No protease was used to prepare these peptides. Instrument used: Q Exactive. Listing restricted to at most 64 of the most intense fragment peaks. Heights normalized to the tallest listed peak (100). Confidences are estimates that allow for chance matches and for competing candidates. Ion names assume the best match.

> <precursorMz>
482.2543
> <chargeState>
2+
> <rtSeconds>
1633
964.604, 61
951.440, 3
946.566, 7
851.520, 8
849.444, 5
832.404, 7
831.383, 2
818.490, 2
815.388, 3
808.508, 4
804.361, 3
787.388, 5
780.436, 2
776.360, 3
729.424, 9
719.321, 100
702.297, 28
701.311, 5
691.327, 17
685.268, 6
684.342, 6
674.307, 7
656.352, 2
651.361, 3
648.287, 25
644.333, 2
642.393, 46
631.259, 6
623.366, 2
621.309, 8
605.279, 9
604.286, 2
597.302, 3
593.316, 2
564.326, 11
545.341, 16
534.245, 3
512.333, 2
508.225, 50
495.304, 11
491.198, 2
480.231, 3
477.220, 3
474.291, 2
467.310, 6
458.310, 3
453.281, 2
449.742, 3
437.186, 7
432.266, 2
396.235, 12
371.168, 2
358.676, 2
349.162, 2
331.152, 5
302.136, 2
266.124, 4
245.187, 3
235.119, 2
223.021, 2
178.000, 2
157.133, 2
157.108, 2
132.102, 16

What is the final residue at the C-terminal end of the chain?
Leucine or isoleucine, written L/I.

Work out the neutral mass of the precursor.
962.494 Da, from (m/z − 1.00728) × 2.

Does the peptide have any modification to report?
Modifications to report: none.

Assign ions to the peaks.
132.102 is y1 | 245.187 is y2 | 349.162 is b3 | 477.220 is b4 | 534.245 is b5 | 648.287 is b6 | 719.321 is b7 | 832.404 is b8 | 331.152 is b3-18 | 631.259 is b6-17 | 701.311 is b7-18 | 702.297 is b7-17 | 815.388 is b8-17 | 691.327 is a7 | 371.168 is internal-QGNA | 437.186 is internal-HQGN | 605.279 is internal-PHQGNA

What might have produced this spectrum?
NPHQGNAIL
Chance of being right: 0.99